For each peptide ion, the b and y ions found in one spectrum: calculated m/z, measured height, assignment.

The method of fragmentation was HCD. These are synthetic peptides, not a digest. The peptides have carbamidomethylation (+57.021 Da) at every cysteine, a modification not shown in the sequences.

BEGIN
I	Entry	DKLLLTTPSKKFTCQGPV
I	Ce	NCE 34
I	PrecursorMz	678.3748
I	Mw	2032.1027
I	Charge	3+
  Ion m/z intensity Annotation
-----------------------------
  118.086        10        y1
  215.139      1000        y2
  244.129       350        b2
  272.160       240        y3
  357.213       340        b3
  400.219        30        y4
  470.297       180        b4
  560.250        30        y5
  583.381        80        b5
  624.824       110    y11^2+
  675.348        60    y12^2+
  684.429        40        b6
  725.872        40    y13^2+
  782.414        60    y14^2+
  785.477        30        b7
  817.453        20    b14^2+
  838.956        70    y15^2+
  895.498        50    y16^2+
  936.461        30        y8
 1064.556        10        y9
 1151.588        20       y10
 1248.641        80       y11
 1349.688        20       y12
END

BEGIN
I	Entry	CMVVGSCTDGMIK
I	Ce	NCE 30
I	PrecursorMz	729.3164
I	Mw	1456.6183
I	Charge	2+
  Ion m/z intensity Annotation
-----------------------------
  147.113       130        y1
  260.197        30        y2
  292.078       830        b2
  391.147       880        b3
  448.259       160        y4
  490.215        60        b4
  664.333        70        y6
  824.364        60        y7
  911.396       180        y8
  968.418      1000        y9
 1067.486       800       y10
 1166.554       410       y11
 1297.595        20       y12
END

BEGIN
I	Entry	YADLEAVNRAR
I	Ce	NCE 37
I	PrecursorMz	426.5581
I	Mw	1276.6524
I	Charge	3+
  Ion m/z intensity Annotation
-----------------------------
  175.119      1000        y1
  235.108       150        b2
  246.156        90        y2
  308.188        40     y5^2+
  343.706       430     y6^2+
  350.135        60        b3
  408.228       220     y7^2+
  464.770       850     y8^2+
  516.300        60        y4
  522.283       520     y9^2+
  557.802       540    y10^2+
  615.369        80        y5
  686.406       120        y6
  815.448       100        y7
END

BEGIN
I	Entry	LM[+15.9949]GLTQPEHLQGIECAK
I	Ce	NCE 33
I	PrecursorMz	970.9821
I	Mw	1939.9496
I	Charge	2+
  Ion m/z intensity Annotation
-----------------------------
  147.113       180        y1
  218.150       140        y2
  261.127       300        b2
  318.148       590        b3
  378.181       330        y3
  431.232       150        b4
  507.223       240        y4
  528.269        40     y9^2+
  532.280        70        b5
  620.307        80        y5
  641.316       120    y11^2+
  660.339       100        b6
  661.332        40    b12^2+
  677.329       310        y6
  782.395        40    b14^2+
  805.387       180        y7
  840.922        70    y15^2+
  886.434        60        b8
  918.471       290        y8
 1055.530       240        y9
 1184.573        40       y10
 1281.626      1000       y11
 1409.684        50       y12
 1434.741        30       b13
 1510.732       130       y13
 1680.837        90       y15
END

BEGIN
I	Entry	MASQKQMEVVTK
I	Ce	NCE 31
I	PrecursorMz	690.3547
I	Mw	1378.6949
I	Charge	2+
  Ion m/z intensity Annotation
-----------------------------
  147.113       370        y1
  203.085       380        b2
  248.160      1000        y2
  290.117       110        b3
  347.229       340        y3
  418.175       100        b4
  446.297       200        y4
  467.710       120     b8^2+
  481.771        90     y8^2+
  517.244       150     b9^2+
  545.800        60     y9^2+
  546.270        80        b5
  566.778        20    b10^2+
  575.340       120        y5
  589.316       590    y10^2+
  617.302        80    b11^2+
  624.834       310    y11^2+
  674.329       160        b6
  706.380       240        y6
  805.370        90        b7
  834.439       430        y7
  934.412       240        b8
  962.534       380        y8
 1033.480       270        b9
 1090.593        80        y9
 1132.549       180       b10
 1177.625       170       y10
 1233.597        40       b11
 1248.662        40       y11
END

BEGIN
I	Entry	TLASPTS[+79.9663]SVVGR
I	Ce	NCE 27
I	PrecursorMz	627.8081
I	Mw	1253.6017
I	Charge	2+
  Ion m/z intensity Annotation
-----------------------------
  175.119       230        y1
  215.139      1000        b2
  232.140       220        y2
  286.176       400        b3
  331.209       130        y3
  373.208       220        b4
  441.708       960     y8^2+
  485.224       370     y9^2+
  520.742       170    y10^2+
  577.284        70    y11^2+
  882.408       840        y8
  969.440       460        y9
 1040.477       690       y10
END

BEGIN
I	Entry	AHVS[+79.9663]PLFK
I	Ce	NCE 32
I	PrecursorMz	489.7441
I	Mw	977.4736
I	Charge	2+
  Ion m/z intensity Annotation
-----------------------------
  147.113       830        y1
  209.103      1000        b2
  294.181       480        y2
  308.172       220        b3
  343.157        60     b6^2+
  454.225       440     y7^2+
  504.318       350        y4
  671.316        70        y5
  685.307        90        b6
  770.385       160        y6
END

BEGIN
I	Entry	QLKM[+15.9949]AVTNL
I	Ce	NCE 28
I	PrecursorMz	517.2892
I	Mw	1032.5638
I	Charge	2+
  Ion m/z intensity Annotation
-----------------------------
  132.102       400        y1
  242.150       153        b2
  246.145      1000        y2
  294.662        35     b5^2+
  344.197       141     b6^2+
  347.193       612        y3
  394.720       141     b7^2+
  451.742       435     b8^2+
  517.280       376        b4
  588.317       235        b5
  664.333        35        y6
  687.386       612        b6
  788.433       388        b7
  792.428       365        y7
  902.476       165        b8
  905.512        47        y8
END

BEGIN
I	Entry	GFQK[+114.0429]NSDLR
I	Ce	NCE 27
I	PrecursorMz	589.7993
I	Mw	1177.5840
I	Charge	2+
  Ion m/z intensity Annotation
-----------------------------
  175.119       170        y1
  205.097       200        b2
  288.203      1000        y2
  333.156       150        b3
  403.230       110        y3
  423.725        40     y6^2+
  487.754       560     y7^2+
  490.262       250        y4
  561.289       400     y8^2+
  575.294       210        b4
  604.305       790        y5
  689.337        60        b5
  776.369        30        b6
  846.443       730        y6
  891.396       200        b7
  974.501       270        y7
 1004.480        40        b8
END

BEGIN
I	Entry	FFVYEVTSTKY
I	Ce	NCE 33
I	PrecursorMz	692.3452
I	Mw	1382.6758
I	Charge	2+
  Ion m/z intensity Annotation
-----------------------------
  182.081        30        y1
  295.144      1000        b2
  310.176       160        y2
  394.213       150        b3
  411.224        90        y3
  498.256       160        y4
  557.276        10        b4
  599.304       240        y5
  686.318        30        b5
  698.372       170        y6
  827.415       230        y7
  973.467        10        b8
  990.478       480        y8
 1089.546       340        y9
 1236.615        40       y10
END

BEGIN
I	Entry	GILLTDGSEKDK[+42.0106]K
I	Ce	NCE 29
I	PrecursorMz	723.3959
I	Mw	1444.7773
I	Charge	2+
  Ion m/z intensity Annotation
-----------------------------
  147.113       110        y1
  171.113       340        b2
  284.197      1000        b3
  317.218       480        y2
  397.281        90        b4
  417.222        20     y7^2+
  432.245       110        y3
  474.735        10     y8^2+
  498.329        60        b5
  525.259       180     y9^2+
  560.340       110        y4
  581.801       380    y10^2+
  613.356        10        b6
  638.343       370    y11^2+
  689.383        50        y5
  776.415        80        y6
  833.436       390        y7
  948.463       420        y8
 1049.511       900        y9
 1129.573       180       b11
 1162.595       330       y10
 1275.679        90       y11
 1299.679        40       b12
END

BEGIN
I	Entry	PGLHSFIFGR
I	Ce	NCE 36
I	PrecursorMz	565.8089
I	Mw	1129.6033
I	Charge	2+
  Ion m/z intensity Annotation
-----------------------------
  155.081       320        b2
  175.119       190        y1
  232.140        60        y2
  268.166        90        b3
  379.209       110        y3
  405.224        90        b4
  432.230       330     y7^2+
  488.772        10     y8^2+
  492.293       140        y4
  517.283        40     y9^2+
  639.361       310        y5
  726.393      1000        y6
  752.409        30        b7
  863.452       380        y7
  976.536        50        y8
 1033.558       110        y9
END